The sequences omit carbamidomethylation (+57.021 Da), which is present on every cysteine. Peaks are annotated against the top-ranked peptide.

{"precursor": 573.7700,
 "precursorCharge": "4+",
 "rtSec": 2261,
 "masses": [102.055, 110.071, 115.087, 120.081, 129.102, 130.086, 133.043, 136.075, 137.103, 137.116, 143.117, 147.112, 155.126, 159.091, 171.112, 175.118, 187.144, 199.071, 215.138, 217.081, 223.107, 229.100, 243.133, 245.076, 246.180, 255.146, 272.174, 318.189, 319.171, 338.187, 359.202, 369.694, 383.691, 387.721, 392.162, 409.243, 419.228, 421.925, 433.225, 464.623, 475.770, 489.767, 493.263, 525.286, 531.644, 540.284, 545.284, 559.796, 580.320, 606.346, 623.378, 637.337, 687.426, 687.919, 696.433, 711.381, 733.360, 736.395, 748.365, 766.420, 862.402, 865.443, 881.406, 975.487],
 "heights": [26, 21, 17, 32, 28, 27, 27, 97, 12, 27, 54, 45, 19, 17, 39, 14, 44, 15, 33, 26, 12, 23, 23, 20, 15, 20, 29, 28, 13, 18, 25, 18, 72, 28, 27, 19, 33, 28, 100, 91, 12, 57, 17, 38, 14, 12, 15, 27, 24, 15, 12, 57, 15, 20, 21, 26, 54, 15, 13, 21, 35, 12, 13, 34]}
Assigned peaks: 433.225 -> b7++ | 136.075 -> Imm-Y | 383.691 -> b6++ | 637.337 -> y5 | 489.767 -> b8++ | 147.112 -> y1 | 525.286 -> b9++ | 129.102 -> y1-H2O | 133.043 -> Imm-C(cam) | 392.162 -> int. PMY | 559.796 -> b10-H2O++ | 130.086 -> y1-NH3 | 102.055 -> Imm-E | 110.071 -> Imm-H | 409.243 -> y3 | 493.263 -> b4 | 606.346 -> b5 | 246.180 -> y2 | 881.406 -> y7 | 319.171 -> y5++ | 748.365 -> b6-H2O | 865.443 -> b7 | 540.284 -> y4
Peptide matches: {"RQAHLCVLASN[Deamidated]CDEPMYVK": 0.55, "RQAHLCVLASNCDEPMYVK at M+1": 0.45}
From protein: Small ribosomal subunit protein eS12 (RPS12, P25398); Position in protein: 45-63; Species: Homo sapiens; Measured neutral mass: 2291.051 Da

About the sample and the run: Taxonomy: Homo sapiens. The sample: strain: HEK293; material: cells; extract: total proteome; method: SILAC labelling; fraction: 06. The proteins had been digested by trypsin. Tandem mass spectra were obtained by HCD.